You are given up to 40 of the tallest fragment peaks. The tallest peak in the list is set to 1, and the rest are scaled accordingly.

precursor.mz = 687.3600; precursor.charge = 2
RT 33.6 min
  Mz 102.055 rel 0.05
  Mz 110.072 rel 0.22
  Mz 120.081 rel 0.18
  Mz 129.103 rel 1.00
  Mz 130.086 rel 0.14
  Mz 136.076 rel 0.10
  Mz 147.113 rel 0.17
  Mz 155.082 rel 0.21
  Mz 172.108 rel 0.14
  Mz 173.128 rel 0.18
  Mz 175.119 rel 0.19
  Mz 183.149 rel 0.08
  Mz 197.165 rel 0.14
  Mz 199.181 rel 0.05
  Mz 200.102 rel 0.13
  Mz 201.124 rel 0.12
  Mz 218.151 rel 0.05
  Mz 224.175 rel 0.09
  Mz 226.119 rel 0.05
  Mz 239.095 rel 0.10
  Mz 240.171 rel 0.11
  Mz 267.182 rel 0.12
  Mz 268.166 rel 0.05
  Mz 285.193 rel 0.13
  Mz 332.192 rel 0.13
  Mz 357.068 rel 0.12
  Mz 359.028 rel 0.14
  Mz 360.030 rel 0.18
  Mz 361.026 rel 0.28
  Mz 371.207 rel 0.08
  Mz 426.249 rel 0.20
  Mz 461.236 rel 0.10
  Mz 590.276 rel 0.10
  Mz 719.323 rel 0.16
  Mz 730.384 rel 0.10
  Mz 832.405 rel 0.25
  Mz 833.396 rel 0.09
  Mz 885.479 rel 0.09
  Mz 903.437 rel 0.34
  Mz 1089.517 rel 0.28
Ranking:
* (carb)-KIWALEEENAK, 0.99
Elemental formula: C61H96N16O20
Mass error: +4.9 ppm
Backbone bonds with an ion: 10 of 10
Species: Homo sapiens
Annotated peaks:
  Mz 102.055 rel 0.05 ion imm. E
  Mz 110.072 rel 0.22 ion ?
  Mz 120.081 rel 0.18 ion ?
  Mz 129.103 rel 1.00 ion y1-H2O
  Mz 130.086 rel 0.14 ion y1-NH3
  Mz 136.076 rel 0.10 ion ?
  Mz 147.113 rel 0.17 ion y1
  Mz 155.082 rel 0.21 ion ?
  Mz 172.108 rel 0.14 ion b1
  Mz 173.128 rel 0.18 ion ?
  Mz 175.119 rel 0.19 ion ?
  Mz 183.149 rel 0.08 ion ?
  Mz 197.165 rel 0.14 ion ?
  Mz 199.181 rel 0.05 ion ?
  Mz 200.102 rel 0.13 ion ?
  Mz 201.124 rel 0.12 ion y2-NH3
  Mz 218.151 rel 0.05 ion y2
  Mz 224.175 rel 0.09 ion ?
  Mz 226.119 rel 0.05 ion ?
  Mz 239.095 rel 0.10 ion ?
  Mz 240.171 rel 0.11 ion ?
  Mz 267.182 rel 0.12 ion b2-H2O
  Mz 268.166 rel 0.05 ion b2-NH3
  Mz 285.193 rel 0.13 ion b2
  Mz 332.192 rel 0.13 ion y3
  Mz 357.068 rel 0.12 ion ?
  Mz 359.028 rel 0.14 ion ?
  Mz 360.030 rel 0.18 ion ?
  Mz 361.026 rel 0.28 ion ?
  Mz 371.207 rel 0.08 ion int(IWA)
  Mz 426.249 rel 0.20 ion ?
  Mz 461.236 rel 0.10 ion y4
  Mz 590.276 rel 0.10 ion y5
  Mz 719.323 rel 0.16 ion y6
  Mz 730.384 rel 0.10 ion ?
  Mz 832.405 rel 0.25 ion y7
  Mz 833.396 rel 0.09 ion ?
  Mz 885.479 rel 0.09 ion ?
  Mz 903.437 rel 0.34 ion y8
  Mz 1089.517 rel 0.28 ion y9

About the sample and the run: The sample was taken from Homo sapiens. The sample: material: lung tissue; clinical group: adjacent non-tumor lung; method: label-free LC-MS/MS, Q Exactive, basic reversed-phase fractionation; fraction: bRPLC fraction 09. For digestion, trypsin was used. The experiment used HCD for fragmentation.